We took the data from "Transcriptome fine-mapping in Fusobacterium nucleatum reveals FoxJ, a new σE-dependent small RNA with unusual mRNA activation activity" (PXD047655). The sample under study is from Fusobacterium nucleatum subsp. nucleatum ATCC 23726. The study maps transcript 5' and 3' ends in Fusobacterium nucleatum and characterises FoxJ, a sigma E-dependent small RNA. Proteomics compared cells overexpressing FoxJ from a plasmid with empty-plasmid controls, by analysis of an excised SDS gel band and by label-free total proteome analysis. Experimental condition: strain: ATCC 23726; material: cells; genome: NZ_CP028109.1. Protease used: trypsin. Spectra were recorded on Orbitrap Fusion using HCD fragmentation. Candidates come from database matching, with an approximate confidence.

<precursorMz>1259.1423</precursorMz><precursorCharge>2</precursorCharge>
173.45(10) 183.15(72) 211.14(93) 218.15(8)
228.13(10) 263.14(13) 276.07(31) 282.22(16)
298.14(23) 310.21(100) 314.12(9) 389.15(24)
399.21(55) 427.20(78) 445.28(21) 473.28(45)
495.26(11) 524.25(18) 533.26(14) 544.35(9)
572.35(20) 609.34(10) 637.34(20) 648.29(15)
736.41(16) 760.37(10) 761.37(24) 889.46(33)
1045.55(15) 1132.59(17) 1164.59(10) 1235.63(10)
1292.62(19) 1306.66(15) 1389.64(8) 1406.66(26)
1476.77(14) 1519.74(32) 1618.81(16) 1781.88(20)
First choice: C[Pyro-carbamidomethyl]LGIPLVYVLNC[Carbamidomethyl]SGVKLDEQEK
Estimated probability: 0.70
Not ruled out: another sequence or form, 0.30
Precursor neutral mass: 2516.270 Da
Ions assigned:
173.45(10) [unknown] 183.15(72) [unknown] 211.14(93) [unknown] 218.15(8) [unknown]
228.13(10) [unknown] 263.14(13) [unknown] 276.07(31) [unknown] 282.22(16) [unknown]
298.14(23) [unknown] 310.21(100) [internal-PLV] 314.12(9) [b3+] 389.15(24) [unknown]
399.21(55) [a4+] 427.20(78) [b4+] 445.28(21) [unknown] 473.28(45) [internal-PLVY]
495.26(11) [unknown] 524.25(18) [b5+] 533.26(14) [y4+] 544.35(9) [unknown]
572.35(20) [internal-PLVYV] 609.34(10) [a6+] 637.34(20) [b6+] 648.29(15) [y5+]
736.41(16) [b7+] 760.37(10) [y13++] 761.37(24) [y6+] 889.46(33) [y7+]
1045.55(15) [y9+] 1132.59(17) [y10+] 1164.59(10) [unknown] 1235.63(10) [unknown]
1292.62(19) [y11+] 1306.66(15) [unknown] 1389.64(8) [y12-NH3+] 1406.66(26) [y12+]
1476.77(14) [unknown] 1519.74(32) [y13+] 1618.81(16) [y14+] 1781.88(20) [y15+]